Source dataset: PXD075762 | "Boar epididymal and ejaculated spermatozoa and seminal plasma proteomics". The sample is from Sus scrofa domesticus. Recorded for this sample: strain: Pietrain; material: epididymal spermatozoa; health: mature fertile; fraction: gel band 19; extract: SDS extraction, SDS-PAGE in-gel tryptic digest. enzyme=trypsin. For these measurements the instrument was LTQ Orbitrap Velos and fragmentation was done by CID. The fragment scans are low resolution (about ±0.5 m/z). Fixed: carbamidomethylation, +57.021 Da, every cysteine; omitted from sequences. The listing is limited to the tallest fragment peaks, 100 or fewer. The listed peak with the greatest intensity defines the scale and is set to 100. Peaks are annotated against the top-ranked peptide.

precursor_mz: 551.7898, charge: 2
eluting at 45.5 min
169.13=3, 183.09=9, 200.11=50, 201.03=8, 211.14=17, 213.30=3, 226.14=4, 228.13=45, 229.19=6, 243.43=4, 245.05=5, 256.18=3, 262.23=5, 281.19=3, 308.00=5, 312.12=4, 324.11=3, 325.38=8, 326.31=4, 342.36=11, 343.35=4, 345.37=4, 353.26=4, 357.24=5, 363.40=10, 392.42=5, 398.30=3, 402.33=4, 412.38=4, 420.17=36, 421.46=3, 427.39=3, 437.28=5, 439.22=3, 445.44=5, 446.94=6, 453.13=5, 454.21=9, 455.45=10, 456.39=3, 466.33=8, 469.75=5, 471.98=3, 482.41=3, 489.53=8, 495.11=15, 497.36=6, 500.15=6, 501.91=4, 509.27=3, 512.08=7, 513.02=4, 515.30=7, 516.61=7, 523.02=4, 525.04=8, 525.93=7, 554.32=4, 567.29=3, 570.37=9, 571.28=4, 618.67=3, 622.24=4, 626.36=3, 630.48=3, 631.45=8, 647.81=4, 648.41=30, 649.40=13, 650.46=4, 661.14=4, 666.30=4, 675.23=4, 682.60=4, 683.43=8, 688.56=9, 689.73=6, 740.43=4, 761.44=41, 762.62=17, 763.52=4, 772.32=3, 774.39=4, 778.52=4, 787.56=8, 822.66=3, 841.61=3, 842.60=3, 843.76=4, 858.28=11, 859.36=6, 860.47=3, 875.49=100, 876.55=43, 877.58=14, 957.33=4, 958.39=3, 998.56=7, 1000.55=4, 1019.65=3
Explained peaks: y2 +DK 262.23; y3 +T 363.40; y4 +G 420.17; y6 +DI 648.41; y7 +L 761.44; y8 +N 875.49; y9²⁺ +L 495.11; b2 +NL 228.13; b3 +N 342.36; b4 +L 455.45; b5 +D 570.37; b6 +I 683.43; b7 +G 740.43; y5-H2O 515.30; y6-NH3 631.45; b2-NH3 211.14; b4-H2O 437.28; a2 200.11; a4 427.39; b4 isotope 456.39; b5 isotope 571.28; y6 isotope 649.40; y7 isotope 762.62; y8 isotope 876.55
Matches: {"NLNLDIGTDK": 0.99}
PTMs: none | Chemical formula: C46H79N13O18 | Theoretical neutral mass: 1101.5666 Da | Precursor error: -1.4 ppm | Share of listed intensity explained: 57% | Bonds covered: 8 of 9 | Species: Sus scrofa | Measured neutral mass: 1101.565 Da